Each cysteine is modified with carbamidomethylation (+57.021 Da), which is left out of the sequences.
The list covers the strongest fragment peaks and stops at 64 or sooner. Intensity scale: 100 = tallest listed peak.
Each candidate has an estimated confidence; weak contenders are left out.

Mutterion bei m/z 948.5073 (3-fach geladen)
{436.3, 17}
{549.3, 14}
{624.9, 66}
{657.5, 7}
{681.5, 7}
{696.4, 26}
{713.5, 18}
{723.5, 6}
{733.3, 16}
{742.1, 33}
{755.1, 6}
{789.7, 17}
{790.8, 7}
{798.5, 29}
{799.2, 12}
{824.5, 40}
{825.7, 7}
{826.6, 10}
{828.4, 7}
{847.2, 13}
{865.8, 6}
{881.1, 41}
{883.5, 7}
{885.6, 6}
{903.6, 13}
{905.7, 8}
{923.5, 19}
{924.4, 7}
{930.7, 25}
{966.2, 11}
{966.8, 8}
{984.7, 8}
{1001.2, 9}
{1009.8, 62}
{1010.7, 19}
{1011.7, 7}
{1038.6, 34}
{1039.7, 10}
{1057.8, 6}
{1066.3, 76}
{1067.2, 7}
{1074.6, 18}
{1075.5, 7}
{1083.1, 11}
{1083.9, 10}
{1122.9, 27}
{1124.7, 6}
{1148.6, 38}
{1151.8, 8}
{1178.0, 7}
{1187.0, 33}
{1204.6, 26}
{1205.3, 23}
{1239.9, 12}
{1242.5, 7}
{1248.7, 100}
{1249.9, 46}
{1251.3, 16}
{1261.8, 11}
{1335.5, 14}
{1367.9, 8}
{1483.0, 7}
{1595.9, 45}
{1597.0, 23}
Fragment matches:
y3 436.3
y4 549.3
y10++ 624.9
y11++ 681.5
y5 696.4
b6 713.5
b14++ 742.1
b15-H2O++ 789.7
b15++ or a7 798.5
y6 824.5
y6 M+1 825.7
b7 826.6
b16++ 847.2
y15++ 881.1
a8 885.6
b17++ 903.6
y7 923.5
y7 M+1 924.4
y16++ 930.7
y17++ 966.2
b9 984.7
y18++ 1009.8
y8 1038.6
y8 M+1 1039.7
y19++ 1066.3
b20++ 1074.6
y20++ 1122.9
b21++ 1148.6
y9 1151.8
y21++ 1187.0
b22++ 1204.6
y10 1248.7
y10 M+1 1249.9
b23++ 1261.8
b24++ 1335.5
b13 1367.9
b14 1483.0
b15 1595.9
b15 M+1 1597.0
Candidate: DDLQQIISAVRGADLPIDVQFINFR
Confidence in the match: 99%
Competing matches: none
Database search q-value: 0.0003
Taxon: Bacillus subtilis
Order not fixed by the main ion series: D1-Q4, R11-A13

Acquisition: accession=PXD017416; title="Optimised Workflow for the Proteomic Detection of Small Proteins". The analysed material came from Bacillus subtilis subsp. subtilis str. 168. Sample details: strain: 168 trp+; material: cells (intracellular proteins); extract: Lys-C digest; method: LTQ Orbitrap Elite, CID. The peptide ions were fragmented by CID. Fragment masses are of low resolution, good to about 0.5 m/z.